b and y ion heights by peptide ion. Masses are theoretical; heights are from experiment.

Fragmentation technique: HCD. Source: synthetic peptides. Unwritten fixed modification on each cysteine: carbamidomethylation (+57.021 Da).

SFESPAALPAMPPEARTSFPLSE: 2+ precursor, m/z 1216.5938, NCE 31
* 235.108=7 "b2"
* 364.150=10 "b3"
* 445.229=10 "y4"
* 451.182=7 "b4"
* 548.235=2 "b5"
* 592.298=2 "y5"
* 617.309=1 "y11^2"
* 619.272=5 "b6"
* 665.836=6 "y12^2"
* 690.309=19 "b7"
* 803.393=21 "b8"
* 815.401=2 "y15^2"
* 871.943=1 "y16^2"
* 900.446=2 "b9"
* 936.479=2 "y8"
* 971.483=3 "b10"
* 991.506=1 "y19^2"
* 1007.516=10 "y9"
* 1102.524=4 "b11"
* 1136.558=2 "y10"
* 1233.611=5 "y11"
* 1330.664=79 "y12"
* 1461.704=7 "y13"
* 1532.741=4 "y14"
* 1629.794=100 "y15"
* 1742.878=9 "y16"
* 1813.915=3 "y17"
* 1884.952=1 "y18"
* 1982.005=3 "y19"
* 1987.958=1 "b19"

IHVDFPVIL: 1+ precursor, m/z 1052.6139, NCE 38
* 245.186=4 "y2"
* 251.150=100 "b2"
* 350.219=31 "b3"
* 441.307=3 "y4"
* 465.246=29 "b4"
* 612.314=6 "b5"
* 709.367=2 "b6"

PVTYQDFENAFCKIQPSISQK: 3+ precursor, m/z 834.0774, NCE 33
* 147.113=14 "y1"
* 197.128=60 "b2"
* 275.171=8 "y2"
* 298.176=41 "b3"
* 362.203=46 "y3"
* 461.239=4 "b4"
* 475.287=9 "y4"
* 514.809=2 "y9^2"
* 562.320=7 "y5"
* 589.298=7 "b5"
* 594.824=2 "y10^2"
* 659.372=100 "y6"
* 668.358=2 "y11^2"
* 703.877=3 "y12^2"
* 704.325=12 "b6"
* 760.898=3 "y13^2"
* 787.431=11 "y7"
* 825.419=4 "y14^2"
* 851.393=4 "b7"
* 857.401=2 "b14^2"
* 898.954=5 "y15^2"
* 900.515=17 "y8"
* 921.430=2 "b15^2"
* 956.467=10 "y16^2"
* 980.436=5 "b8"
* 1020.496=6 "y17^2"
* 1028.610=11 "y9"
* 1094.479=4 "b9"
* 1102.028=6 "y18^2"
* 1152.552=11 "y19^2"
* 1165.516=5 "b10"
* 1188.641=14 "y10"
* 1202.086=2 "y20^2"
* 1335.709=9 "y11"
* 1406.746=6 "y12"
* 1472.615=2 "b12"
* 1520.789=6 "y13"
* 1649.832=2 "y14"
* 1796.900=1 "y15"
* 1911.927=2 "y16"

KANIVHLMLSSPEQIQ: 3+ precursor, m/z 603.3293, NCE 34
* 147.076=100 "y1"
* 200.139=2 "b2"
* 260.160=31 "y2"
* 314.182=1 "b3"
* 332.200=5 "b6^2"
* 388.219=1 "y3"
* 388.742=11 "b7^2"
* 427.266=3 "b4"
* 454.263=12 "b8^2"
* 510.805=13 "b9^2"
* 526.335=7 "b5"
* 554.321=7 "b10^2"
* 597.837=16 "b11^2"
* 614.314=1 "y5"
* 646.363=3 "b12^2"
* 663.394=10 "b6"
* 710.884=10 "b13^2"
* 774.914=5 "b14^2"
* 776.478=9 "b7"
* 907.518=9 "b8"
* 1020.602=10 "b9"
* 1107.634=5 "b10"
* 1194.666=10 "b11"
* 1420.762=2 "b13"

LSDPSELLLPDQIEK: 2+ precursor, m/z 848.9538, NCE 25
* 147.113=9 "y1"
* 201.123=8 "b2"
* 316.150=4 "b3"
* 517.298=4 "y4"
* 629.278=9 "b6"
* 632.325=3 "y5"
* 691.382=22 "y12^2"
* 729.378=62 "y6"
* 742.362=19 "b7"
* 748.896=6 "y13^2"
* 792.412=100 "y14^2"
* 842.462=34 "y7"
* 855.446=19 "b8"
* 955.546=24 "y8"
* 968.530=15 "b9"
* 1068.630=9 "y9"

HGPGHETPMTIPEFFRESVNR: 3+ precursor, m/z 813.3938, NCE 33
* 175.119=11 "y1"
* 195.088=15 "b2"
* 292.140=2 "b3"
* 349.162=5 "b4"
* 475.262=2 "y4"
* 486.221=2 "b5"
* 527.775=7 "y8^2"
* 604.305=1 "y5"
* 615.263=2 "b6"
* 640.823=6 "y10^2"
* 716.311=2 "b7"
* 747.889=2 "y12^2"
* 813.409=100 "y13^2"
* 861.935=25 "y14^2"
* 912.459=16 "y15^2"
* 976.980=11 "y16^2"
* 1045.510=4 "y17^2"
* 1074.021=5 "y18^2"
* 1075.510=2 "b19^2"
* 1122.547=11 "y19^2"

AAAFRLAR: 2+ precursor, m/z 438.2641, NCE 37
* 143.081=91 "b2"
* 175.119=100 "y1"
* 214.119=25 "b3"
* 246.156=14 "y2"
* 258.174=2 "y4^2"
* 331.708=8 "y5^2"
* 359.240=52 "y3"
* 367.227=11 "y6^2"
* 402.746=17 "y7^2"
* 517.288=24 "b5"
* 630.372=14 "b6"
* 662.410=2 "y5"
* 701.409=9 "b7"
* 733.447=3 "y6"

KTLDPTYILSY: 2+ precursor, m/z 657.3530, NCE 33
* 182.081=76 "y1"
* 230.150=1 "b2"
* 269.113=100 "y2"
* 278.160=1 "b5^2"
* 328.684=1 "b6^2"
* 343.234=3 "b3"
* 382.197=6 "y3"
* 410.216=2 "b7^2"
* 458.261=23 "b4"
* 466.758=4 "b8^2"
* 495.281=1 "y4"
* 523.300=2 "b9^2"
* 555.314=1 "b5"
* 566.816=2 "b10^2"
* 656.361=12 "b6"
* 819.425=53 "b7"
* 856.445=1 "y7"
* 932.509=56 "b8"
* 1045.593=19 "b9"
* 1132.625=5 "b10"

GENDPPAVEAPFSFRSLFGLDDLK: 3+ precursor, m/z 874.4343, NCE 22
* 147.113=1 "y1"
* 187.071=17 "b2"
* 260.197=7 "y2"
* 301.114=13 "b3"
* 375.224=2 "y3"
* 416.141=60 "b4"
* 513.194=13 "b5"
* 610.247=1 "b6"
* 655.859=1 "y11^2"
* 681.284=5 "b7"
* 699.375=1 "y12^2"
* 780.352=10 "b8"
* 821.435=12 "y14^2"
* 856.954=15 "y15^2"
* 909.395=2 "b9"
* 921.475=37 "y16^2"
* 971.009=18 "y17^2"
* 980.432=2 "b10"
* 981.473=1 "b18^2"
* 1006.528=5 "y18^2"
* 1007.541=2 "y9"
* 1055.054=53 "y19^2"
* 1103.581=100 "y20^2"
* 1161.094=12 "y21^2"
* 1181.553=2 "b22^2"
* 1218.116=7 "y22^2"

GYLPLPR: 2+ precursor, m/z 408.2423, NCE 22
* 175.119=1 "y1"
* 221.092=31 "b2"
* 241.658=23 "y4^2"
* 272.172=3 "y2"
* 298.200=13 "y5^2"
* 334.176=7 "b3"
* 385.256=2 "y3"
* 431.229=1 "b4"
* 482.309=100 "y4"
* 595.393=12 "y5"

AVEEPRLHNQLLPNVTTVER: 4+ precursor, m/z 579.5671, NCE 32
* 171.113=16 "b2"
* 175.119=20 "y1"
* 202.119=2 "y3^2"
* 252.642=3 "y4^2"
* 300.155=5 "b3"
* 303.166=5 "y5^2"
* 304.162=12 "y2"
* 392.204=2 "b10^3"
* 403.230=32 "y3"
* 429.198=2 "b4"
* 429.898=3 "b11^3"
* 458.248=9 "y8^2"
* 466.751=2 "b8^2"
* 504.278=100 "y4"
* 523.773=9 "b9^2"
* 570.981=2 "b15^3"
* 587.802=56 "b10^2"
* 605.325=94 "y5"
* 644.344=77 "b11^2"
* 682.352=2 "b6"
* 700.886=75 "b12^2"
* 704.394=14 "y6"
* 714.383=5 "b19^3"
* 749.412=4 "b13^2"
* 806.434=39 "b14^2"
* 818.437=5 "y7"
* 855.968=6 "b15^2"
* 915.489=7 "y8"
* 932.495=4 "b8"
* 1287.680=3 "b11"
* 1400.765=8 "b12"

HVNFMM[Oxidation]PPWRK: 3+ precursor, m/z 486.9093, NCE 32
* 147.113=30 "y1"
* 237.135=14 "b2"
* 293.677=4 "y4^2"
* 303.214=2 "y2"
* 315.147=7 "b5^2"
* 342.203=29 "y5^2"
* 351.178=10 "b3"
* 388.665=3 "b6^2"
* 415.721=3 "y6^2"
* 489.293=4 "y3"
* 498.246=80 "b4"
* 586.346=35 "y4"
* 611.797=1 "y9^2"
* 629.286=39 "b5"
* 661.331=11 "y10^2"
* 683.399=100 "y5"
* 776.322=7 "b6"
* 830.434=8 "y6"
* 961.475=2 "y7"

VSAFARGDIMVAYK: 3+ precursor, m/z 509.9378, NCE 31
* 147.113=20 "y1"
* 187.108=11 "b2"
* 258.145=2 "b3"
* 310.176=16 "y2"
* 381.213=11 "y3"
* 476.250=1 "b5"
* 524.766=3 "b10^2"
* 526.781=1 "y9^2"
* 562.300=7 "y10^2"
* 574.300=1 "b11^2"
* 609.819=1 "b12^2"
* 611.322=3 "y5"
* 635.834=20 "y11^2"
* 671.353=58 "y12^2"
* 689.373=2 "b7"
* 714.869=100 "y13^2"
* 724.406=1 "y6"
* 804.400=2 "b8"
* 896.455=1 "y8"
* 917.484=1 "b9"
* 1048.524=5 "b10"